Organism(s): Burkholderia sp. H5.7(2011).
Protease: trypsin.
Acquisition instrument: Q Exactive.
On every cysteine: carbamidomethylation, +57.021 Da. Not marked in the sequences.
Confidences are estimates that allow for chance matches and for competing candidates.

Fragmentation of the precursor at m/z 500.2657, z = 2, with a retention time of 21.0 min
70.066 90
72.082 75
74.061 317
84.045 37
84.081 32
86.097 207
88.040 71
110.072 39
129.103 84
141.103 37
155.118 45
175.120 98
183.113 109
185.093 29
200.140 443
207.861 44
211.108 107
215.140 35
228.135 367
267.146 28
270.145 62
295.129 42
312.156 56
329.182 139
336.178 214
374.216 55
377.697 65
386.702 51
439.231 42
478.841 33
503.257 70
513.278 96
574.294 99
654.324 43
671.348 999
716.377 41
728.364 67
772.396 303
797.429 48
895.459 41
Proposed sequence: NLTPAEQAR (secure)
Modified residues: none
Theoretical neutral mass: 998.5145 Da
Mass error: +2.3 ppm
Intensity explained: 79%
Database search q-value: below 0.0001
Ion assignments: 70.066 imm. P, 74.061 imm. T, 84.045 imm. E-H2O, 86.097 imm. L/I, 175.120 y1, 200.140 a2, 211.108 b2-NH3, 215.140 int LT, 228.135 b2, 270.145 int TPA, 312.156 b3-NH3, 329.182 b3, 336.178 y6++, 374.216 y3, 377.697 y7-H2O++, 386.702 y7++, 503.257 y4, 574.294 y5, 654.324 y6-NH3, 671.348 y6, 772.396 y7